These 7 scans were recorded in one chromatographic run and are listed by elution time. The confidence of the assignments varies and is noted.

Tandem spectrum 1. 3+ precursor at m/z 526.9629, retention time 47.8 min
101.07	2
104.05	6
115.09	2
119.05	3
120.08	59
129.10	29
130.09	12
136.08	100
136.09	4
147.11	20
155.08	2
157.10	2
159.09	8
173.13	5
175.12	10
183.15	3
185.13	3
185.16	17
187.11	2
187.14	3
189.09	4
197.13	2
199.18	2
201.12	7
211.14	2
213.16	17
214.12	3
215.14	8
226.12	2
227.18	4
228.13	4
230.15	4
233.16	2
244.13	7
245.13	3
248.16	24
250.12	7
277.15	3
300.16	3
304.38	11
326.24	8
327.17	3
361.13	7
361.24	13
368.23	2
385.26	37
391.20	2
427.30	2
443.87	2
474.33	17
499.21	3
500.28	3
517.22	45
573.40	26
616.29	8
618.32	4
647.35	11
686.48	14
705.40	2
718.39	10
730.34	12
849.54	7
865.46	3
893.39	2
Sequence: unassigned

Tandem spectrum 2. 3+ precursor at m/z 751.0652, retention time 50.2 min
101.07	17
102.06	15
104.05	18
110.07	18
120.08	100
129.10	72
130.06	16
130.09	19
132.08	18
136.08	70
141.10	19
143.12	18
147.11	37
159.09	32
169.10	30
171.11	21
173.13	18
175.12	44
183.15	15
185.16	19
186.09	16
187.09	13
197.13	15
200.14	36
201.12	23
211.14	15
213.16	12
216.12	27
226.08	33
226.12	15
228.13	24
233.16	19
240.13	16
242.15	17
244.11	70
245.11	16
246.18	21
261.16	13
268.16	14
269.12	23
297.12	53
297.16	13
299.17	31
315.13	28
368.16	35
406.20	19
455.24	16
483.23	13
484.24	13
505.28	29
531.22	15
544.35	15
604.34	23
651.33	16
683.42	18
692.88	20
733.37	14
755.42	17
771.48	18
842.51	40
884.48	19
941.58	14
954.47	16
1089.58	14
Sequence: ENAAYVAAKDEFVANINAIVK selected as M+1
Certainty: 0.90
Close rivals: none found
Peak labels:
101.07	17	unassigned
102.06	15	a1
104.05	18	unassigned
110.07	18	unassigned
120.08	100	imm(F)
129.10	72	y1-H2O
130.06	16	unassigned
130.09	19	y1-NH3
132.08	18	unassigned
136.08	70	imm(Y)
141.10	19	unassigned
143.12	18	unassigned
147.11	37	y1
159.09	32	unassigned
169.10	30	unassigned
171.11	21	unassigned
173.13	18	unassigned
175.12	44	unassigned
183.15	15	unassigned
185.16	19	unassigned
186.09	16	unassigned
187.09	13	unassigned
197.13	15	unassigned
200.14	36	unassigned
201.12	23	unassigned
211.14	15	unassigned
213.16	12	unassigned
216.12	27	unassigned
226.08	33	b2-H2O
226.12	15	unassigned
228.13	24	unassigned
233.16	19	unassigned
240.13	16	unassigned
242.15	17	internal VAA
244.11	70	unassigned
245.11	16	unassigned
246.18	21	y2
261.16	13	unassigned
268.16	14	unassigned
269.12	23	unassigned
297.12	53	b3-H2O
297.16	13	unassigned
299.17	31	internal ANI
315.13	28	b3
368.16	35	b4-H2O
406.20	19	unassigned
455.24	16	unassigned
483.23	13	unassigned
484.24	13	unassigned
505.28	29	unassigned
531.22	15	b5-H2O
544.35	15	y5
604.34	23	unassigned
651.33	16	unassigned
683.42	18	unassigned
692.88	20	unassigned
733.37	14	unassigned
755.42	17	unassigned
771.48	18	y7
842.51	40	y8
884.48	19	unassigned
941.58	14	y9
954.47	16	unassigned
1089.58	14	unassigned

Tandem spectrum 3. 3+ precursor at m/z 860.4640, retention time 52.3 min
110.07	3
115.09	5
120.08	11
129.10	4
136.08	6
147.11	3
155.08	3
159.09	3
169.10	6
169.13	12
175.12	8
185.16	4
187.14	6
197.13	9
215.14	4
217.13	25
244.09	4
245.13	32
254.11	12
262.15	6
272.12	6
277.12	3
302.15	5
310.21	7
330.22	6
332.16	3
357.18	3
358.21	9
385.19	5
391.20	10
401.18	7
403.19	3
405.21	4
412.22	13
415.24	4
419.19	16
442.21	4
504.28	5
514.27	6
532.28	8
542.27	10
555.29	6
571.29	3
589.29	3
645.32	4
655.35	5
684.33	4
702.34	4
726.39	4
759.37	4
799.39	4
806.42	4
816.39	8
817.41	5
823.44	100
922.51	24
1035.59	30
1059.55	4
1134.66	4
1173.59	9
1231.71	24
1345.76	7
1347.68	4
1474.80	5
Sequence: SSPFIGPFGTIENPVLVPAIHTER selected as M+1
Certainty: 0.99
Close rivals: none found
Peak labels:
110.07	3	imm(H)
115.09	5	unassigned
120.08	11	imm(F)
129.10	4	unassigned
136.08	6	unassigned
147.11	3	unassigned
155.08	3	internal GP
159.09	3	unassigned
169.10	6	internal PA
169.13	12	internal PV-CO
175.12	8	y1
185.16	4	unassigned
187.14	6	internal TI-CO
197.13	9	internal PV
215.14	4	internal TI
217.13	25	internal PF-CO
244.09	4	internal EN
245.13	32	internal PF
254.11	12	b3-H2O
262.15	6	unassigned
272.12	6	b3
277.12	3	unassigned
302.15	5	internal GPF
310.21	7	internal PVL
330.22	6	unassigned
332.16	3	internal SPF
357.18	3	internal IEN
358.21	9	internal PFI
385.19	5	unassigned
391.20	10	a4
401.18	7	b4-H2O
403.19	3	internal PFGT
405.21	4	y3
412.22	13	y7++
415.24	4	internal PFIG
419.19	16	b4
442.21	4	unassigned
504.28	5	a5
514.27	6	b5-H2O
532.28	8	b5
542.27	10	y4
555.29	6	unassigned
571.29	3	b6-H2O
589.29	3	b6
645.32	4	internal PFGTIE
655.35	5	y5
684.33	4	unassigned
702.34	4	unassigned
726.39	4	y6
759.37	4	unassigned
799.39	4	unassigned
806.42	4	y7-NH3
816.39	8	unassigned
817.41	5	unassigned
823.44	100	y7
922.51	24	y8
1035.59	30	y9
1059.55	4	unassigned
1134.66	4	y10
1173.59	9	unassigned
1231.71	24	y11
1345.76	7	y12
1347.68	4	unassigned
1474.80	5	y13

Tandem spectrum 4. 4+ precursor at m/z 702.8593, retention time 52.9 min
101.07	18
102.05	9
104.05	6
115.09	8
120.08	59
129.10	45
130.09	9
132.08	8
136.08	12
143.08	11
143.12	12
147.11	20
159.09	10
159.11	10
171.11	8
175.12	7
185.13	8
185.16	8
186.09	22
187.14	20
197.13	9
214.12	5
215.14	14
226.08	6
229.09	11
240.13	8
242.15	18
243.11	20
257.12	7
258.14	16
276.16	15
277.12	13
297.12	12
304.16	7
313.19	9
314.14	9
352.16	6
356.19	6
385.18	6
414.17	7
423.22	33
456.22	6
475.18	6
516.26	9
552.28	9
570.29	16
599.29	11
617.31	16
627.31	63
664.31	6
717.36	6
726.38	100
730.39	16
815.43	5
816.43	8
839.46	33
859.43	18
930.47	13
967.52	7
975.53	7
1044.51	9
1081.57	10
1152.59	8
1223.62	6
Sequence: KMGAQTIEANNNAGIAAANQIVGFFEK selected as M+1
Certainty: 0.90
Close rivals: KMGAQTIEANNN(deam)AGIAAANQIVGFFEK, probability 0.05
A deamidated peptide is hard to tell from a heavier isotope of the unmodified one.
Peak labels for the leading candidate:
101.07	18	imm(Q)
102.05	9	imm(E)
104.05	6	imm(M)
115.09	8	internal AA-CO
120.08	59	imm(F)
129.10	45	y1-H2O
130.09	9	y1-NH3
132.08	8	unassigned
136.08	12	unassigned
143.08	11	internal AA
143.12	12	internal GI-CO
147.11	20	y1
159.09	10	unassigned
159.11	10	unassigned
171.11	8	internal GI
175.12	7	unassigned
185.13	8	internal IA
185.16	8	unassigned
186.09	22	internal AN
187.14	20	internal TI-CO
197.13	9	internal TI-H2O
214.12	5	internal AAA
215.14	14	internal TI
226.08	6	unassigned
229.09	11	internal NN
240.13	8	unassigned
242.15	18	internal QI
243.11	20	internal NQ
257.12	7	internal GAQ
258.14	16	y2-H2O
276.16	15	y2
277.12	13	internal FE
297.12	12	unassigned
304.16	7	internal VGF
313.19	9	internal AGIA
314.14	9	internal ANQ
352.16	6	internal GFF
356.19	6	internal NQI
385.18	6	internal AANQ
414.17	7	internal ANNN
423.22	33	y3
456.22	6	unassigned
475.18	6	unassigned
516.26	9	b5
552.28	9	y4-H2O
570.29	16	y4
599.29	11	b6-H2O
617.31	16	b6
627.31	63	y5
664.31	6	unassigned
717.36	6	unassigned
726.38	100	y6
730.39	16	b7
815.43	5	unassigned
816.43	8	y16-H2O++
839.46	33	y7
859.43	18	b8
930.47	13	b9
967.52	7	y8
975.53	7	unassigned
1044.51	9	b10
1081.57	10	y9
1152.59	8	y10
1223.62	6	unassigned

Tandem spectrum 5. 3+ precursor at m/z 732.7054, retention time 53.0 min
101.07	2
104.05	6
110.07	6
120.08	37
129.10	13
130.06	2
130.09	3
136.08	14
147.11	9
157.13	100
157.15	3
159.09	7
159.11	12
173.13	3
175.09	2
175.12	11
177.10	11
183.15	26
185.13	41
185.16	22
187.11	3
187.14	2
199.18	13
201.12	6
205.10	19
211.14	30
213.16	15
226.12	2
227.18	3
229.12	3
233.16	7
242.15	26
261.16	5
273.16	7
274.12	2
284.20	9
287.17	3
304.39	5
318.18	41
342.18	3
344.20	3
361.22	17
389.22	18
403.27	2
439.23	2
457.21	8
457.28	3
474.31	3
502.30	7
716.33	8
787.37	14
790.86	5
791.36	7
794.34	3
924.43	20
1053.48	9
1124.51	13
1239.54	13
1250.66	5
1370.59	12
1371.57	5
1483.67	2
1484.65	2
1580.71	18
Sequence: AIGFIIPLMDAEHANYYTR selected as M+1
Certainty: 0.99
Close rivals: none found
Peak labels:
101.07	2	unassigned
104.05	6	imm(M)
110.07	6	imm(H)
120.08	37	imm(F)
129.10	13	unassigned
130.06	2	unassigned
130.09	3	unassigned
136.08	14	imm(Y)
147.11	9	unassigned
157.13	100	a2
157.15	3	unassigned
159.09	7	unassigned
159.11	12	unassigned
173.13	3	unassigned
175.09	2	unassigned
175.12	11	y1
177.10	11	internal GF-CO
183.15	26	internal IP-CO
185.13	41	b2
185.16	22	unassigned
187.11	3	unassigned
187.14	2	unassigned
199.18	13	internal II-CO
201.12	6	unassigned
205.10	19	internal GF
211.14	30	internal IP
213.16	15	unassigned
226.12	2	unassigned
227.18	3	internal II
229.12	3	unassigned
233.16	7	internal FI-CO
242.15	26	b3
261.16	5	internal FI
273.16	7	unassigned
274.12	2	unassigned
284.20	9	unassigned
287.17	3	unassigned
304.39	5	unassigned
318.18	41	internal IGF
342.18	3	internal PLM
344.20	3	unassigned
361.22	17	a4
389.22	18	b4
403.27	2	unassigned
439.23	2	y3
457.21	8	internal PLMD
457.28	3	unassigned
474.31	3	a5
502.30	7	b5
716.33	8	y5
787.37	14	y6
790.86	5	y13++
791.36	7	y13++ iso1
794.34	3	unassigned
924.43	20	y7
1053.48	9	y8
1124.51	13	y9
1239.54	13	y10
1250.66	5	unassigned
1370.59	12	y11
1371.57	5	unassigned
1483.67	2	y12
1484.65	2	unassigned
1580.71	18	y13

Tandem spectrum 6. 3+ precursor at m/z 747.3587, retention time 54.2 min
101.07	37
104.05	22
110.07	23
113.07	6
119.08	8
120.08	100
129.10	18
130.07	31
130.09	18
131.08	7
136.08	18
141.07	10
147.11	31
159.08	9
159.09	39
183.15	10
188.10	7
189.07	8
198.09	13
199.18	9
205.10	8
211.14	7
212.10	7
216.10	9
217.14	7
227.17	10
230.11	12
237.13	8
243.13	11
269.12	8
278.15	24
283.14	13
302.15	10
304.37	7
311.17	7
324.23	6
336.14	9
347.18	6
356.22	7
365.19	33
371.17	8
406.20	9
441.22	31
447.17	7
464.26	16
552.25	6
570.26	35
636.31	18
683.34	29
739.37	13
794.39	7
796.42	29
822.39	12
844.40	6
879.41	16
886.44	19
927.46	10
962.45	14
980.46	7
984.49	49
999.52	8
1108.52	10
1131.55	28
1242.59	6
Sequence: LNHVGDWGTQFGMLIEYMK selected as M+1
Certainty: 0.98
Close rivals: none found
Peak labels:
101.07	37	imm(Q)
104.05	22	imm(M)
110.07	23	imm(H)
113.07	6	unassigned
119.08	8	unassigned
120.08	100	imm(F)
129.10	18	y1-H2O
130.07	31	unassigned
130.09	18	y1-NH3
131.08	7	internal GT-CO
136.08	18	imm(Y)
141.07	10	internal GT-H2O
147.11	31	y1
159.08	9	internal GT
159.09	39	imm(W)
183.15	10	unassigned
188.10	7	unassigned
189.07	8	internal GM
198.09	13	unassigned
199.18	9	internal LI-CO
205.10	8	internal FG
211.14	7	unassigned
212.10	7	internal TQ-H2O
216.10	9	unassigned
217.14	7	unassigned
227.17	10	internal LI
230.11	12	internal TQ
237.13	8	internal HV
243.13	11	internal IE
269.12	8	unassigned
278.15	24	y2
283.14	13	unassigned
302.15	10	unassigned
304.37	7	unassigned
311.17	7	unassigned
324.23	6	unassigned
336.14	9	internal FGM
347.18	6	b3-H2O
356.22	7	internal LIE
365.19	33	b3
371.17	8	unassigned
406.20	9	internal IEY
441.22	31	y3
447.17	7	unassigned
464.26	16	b4
552.25	6	y4-H2O
570.26	35	y4
636.31	18	b6
683.34	29	y5
739.37	13	unassigned
794.39	7	a7
796.42	29	y6
822.39	12	b7
844.40	6	unassigned
879.41	16	b8
886.44	19	unassigned
927.46	10	y7
962.45	14	b9-H2O
980.46	7	b9
984.49	49	y8
999.52	8	unassigned
1108.52	10	b10
1131.55	28	y9
1242.59	6	y10-NH3

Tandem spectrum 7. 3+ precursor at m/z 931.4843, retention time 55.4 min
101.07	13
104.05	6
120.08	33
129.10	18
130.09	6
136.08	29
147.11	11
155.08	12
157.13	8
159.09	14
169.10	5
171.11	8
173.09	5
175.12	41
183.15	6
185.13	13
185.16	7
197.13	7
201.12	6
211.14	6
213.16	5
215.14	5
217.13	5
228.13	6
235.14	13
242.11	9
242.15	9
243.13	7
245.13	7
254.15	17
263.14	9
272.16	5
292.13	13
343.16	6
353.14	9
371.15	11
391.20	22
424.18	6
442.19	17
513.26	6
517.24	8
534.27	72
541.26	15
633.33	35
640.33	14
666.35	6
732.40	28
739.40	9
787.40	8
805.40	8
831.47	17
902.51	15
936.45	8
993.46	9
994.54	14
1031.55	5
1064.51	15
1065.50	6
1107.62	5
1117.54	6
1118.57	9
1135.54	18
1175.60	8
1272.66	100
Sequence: VYQLETAMGAAIASLPGSEAVVVPFDR selected as M+1
Certainty: 0.99
Close rivals: none found
Peak labels:
101.07	13	imm(Q)
104.05	6	imm(M)
120.08	33	imm(F)
129.10	18	unassigned
130.09	6	unassigned
136.08	29	imm(Y)
147.11	11	unassigned
155.08	12	internal PG
157.13	8	internal AI-CO
159.09	14	unassigned
169.10	5	unassigned
171.11	8	internal AV
173.09	5	internal TA
175.12	41	y1
183.15	6	internal LP-CO
185.13	13	internal AI
185.16	7	unassigned
197.13	7	internal VP
201.12	6	internal SL
211.14	6	internal LP
213.16	5	unassigned
215.14	5	internal LE-CO
217.13	5	unassigned
228.13	6	unassigned
235.14	13	a2
242.11	9	internal PGS
242.15	9	internal QL
243.13	7	internal LE
245.13	7	b2-H2O
254.15	17	internal IAS-H2O
263.14	9	b2
272.16	5	internal IAS
292.13	13	internal YQ
343.16	6	unassigned
353.14	9	unassigned
371.15	11	unassigned
391.20	22	b3
424.18	6	unassigned
442.19	17	internal PGSEA
513.26	6	unassigned
517.24	8	y4-NH3
534.27	72	y4
541.26	15	internal PGSEAV
633.33	35	b5
640.33	14	unassigned
666.35	6	unassigned
732.40	28	y6
739.40	9	unassigned
787.40	8	b7-H2O
805.40	8	b7
831.47	17	y7
902.51	15	y8
936.45	8	b8
993.46	9	b9
994.54	14	unassigned
1031.55	5	y9
1064.51	15	b10
1065.50	6	unassigned
1107.62	5	unassigned
1117.54	6	b11-H2O
1118.57	9	y10
1135.54	18	b11
1175.60	8	y11
1272.66	100	y12

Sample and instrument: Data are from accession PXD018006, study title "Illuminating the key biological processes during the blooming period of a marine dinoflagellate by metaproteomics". Species: Prorocentrum donghaiense. Proteins were digested with trypsin. Instrument and fragmentation method: Q Exactive HF, HCD.